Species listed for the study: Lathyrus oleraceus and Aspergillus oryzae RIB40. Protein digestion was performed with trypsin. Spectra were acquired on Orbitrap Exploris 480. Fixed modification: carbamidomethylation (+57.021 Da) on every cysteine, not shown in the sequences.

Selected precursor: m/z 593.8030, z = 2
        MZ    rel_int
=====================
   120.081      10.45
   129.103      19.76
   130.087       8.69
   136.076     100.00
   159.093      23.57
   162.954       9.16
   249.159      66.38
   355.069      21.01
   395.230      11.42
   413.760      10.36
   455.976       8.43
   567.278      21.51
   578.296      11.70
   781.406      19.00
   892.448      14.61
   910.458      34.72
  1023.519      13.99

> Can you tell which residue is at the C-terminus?
Lysine [K].

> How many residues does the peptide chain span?
The peptide has 10 residues.

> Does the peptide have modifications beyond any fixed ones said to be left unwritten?
No.

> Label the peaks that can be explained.
| m/z | ion |
|---|---|
| 395.230 | y3 |
| 567.278 | y5 |
| 781.406 | y7 |
| 910.458 | y8 |
| 1023.519 | y9 |
| 129.103 | y1-H2O |
| 130.087 | y1-NH3 |
| 892.448 | y8-H2O |
| 249.159 | a2 |
| 120.081 | imm(F) |
| 136.076 | imm(Y) |

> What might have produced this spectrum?
YLETIGDTFK
Probability correct: 0.99

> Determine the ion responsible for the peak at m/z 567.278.
m/z 567.278 is identified as y5, representing the last 5 residues (GDTFK), charge 1+.

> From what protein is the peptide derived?
tripeptidyl-peptidase II (AO090011000235, Q2U0Z5, Aspergillus oryzae), residues 457 to 466.

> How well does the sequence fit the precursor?
Theory gives m/z 593.8032; the error is then -0.3 ppm.

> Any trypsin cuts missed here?
Zero missed sites.